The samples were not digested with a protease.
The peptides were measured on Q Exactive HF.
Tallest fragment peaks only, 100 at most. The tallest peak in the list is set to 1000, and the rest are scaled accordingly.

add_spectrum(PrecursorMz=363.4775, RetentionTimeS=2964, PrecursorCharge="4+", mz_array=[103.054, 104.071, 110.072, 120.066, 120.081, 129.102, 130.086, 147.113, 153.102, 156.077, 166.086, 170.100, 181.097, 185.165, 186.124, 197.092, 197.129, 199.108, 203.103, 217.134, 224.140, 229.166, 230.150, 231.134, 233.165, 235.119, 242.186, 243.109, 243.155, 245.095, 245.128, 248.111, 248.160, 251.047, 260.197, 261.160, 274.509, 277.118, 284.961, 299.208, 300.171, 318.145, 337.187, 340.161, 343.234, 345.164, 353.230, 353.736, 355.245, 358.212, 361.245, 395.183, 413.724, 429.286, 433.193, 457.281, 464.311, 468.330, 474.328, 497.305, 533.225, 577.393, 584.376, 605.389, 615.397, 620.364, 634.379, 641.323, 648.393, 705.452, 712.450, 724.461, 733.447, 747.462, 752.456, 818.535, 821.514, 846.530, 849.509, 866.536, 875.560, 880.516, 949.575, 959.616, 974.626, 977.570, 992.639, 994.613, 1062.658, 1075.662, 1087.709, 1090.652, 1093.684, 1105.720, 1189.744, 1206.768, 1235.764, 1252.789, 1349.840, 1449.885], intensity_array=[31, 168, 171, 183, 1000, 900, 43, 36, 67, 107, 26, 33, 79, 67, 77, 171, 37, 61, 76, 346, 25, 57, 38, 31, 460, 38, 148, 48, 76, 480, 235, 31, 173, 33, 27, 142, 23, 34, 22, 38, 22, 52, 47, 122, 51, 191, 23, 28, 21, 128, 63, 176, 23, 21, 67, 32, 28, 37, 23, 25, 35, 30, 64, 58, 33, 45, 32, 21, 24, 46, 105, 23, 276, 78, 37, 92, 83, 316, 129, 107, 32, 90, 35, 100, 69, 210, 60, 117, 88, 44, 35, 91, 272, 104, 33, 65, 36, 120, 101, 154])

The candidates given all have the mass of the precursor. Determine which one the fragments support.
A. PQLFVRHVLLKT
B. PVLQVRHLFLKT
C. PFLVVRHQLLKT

Candidate C: PFLVVRHQLLKT.

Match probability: 99%
Peak assignments:
| m/z | ion |
|---|---|
| 120.066 | y(1) |
| 248.160 | y(2) |
| 361.245 | y(3) |
| 474.328 | y(4) |
| 994.613 | y(8) |
| 1093.684 | y(9) |
| 1206.768 | y(10) |
| 245.128 | b(2) |
| 358.212 | b(3) |
| 457.281 | b(4) |
| 712.450 | b(6) |
| 849.509 | b(7) |
| 977.570 | b(8) |
| 1090.652 | b(9) |
| 230.150 | y(2)-18 |
| 231.134 | y(2)-17 |
| 343.234 | y(3)-18 |
| 584.376 | y(5)-18 |
| 1189.744 | y(10)-17 |
| 217.134 | a(2) |
| 429.286 | a(4) |
| 821.514 | a(7) |
| 949.575 | a(8) |
| 1062.658 | a(9) |
| 355.245 | int(VVR) |
| 468.330 | int(LVVR) |
| 110.072 | immonium H |
| 120.081 | immonium F |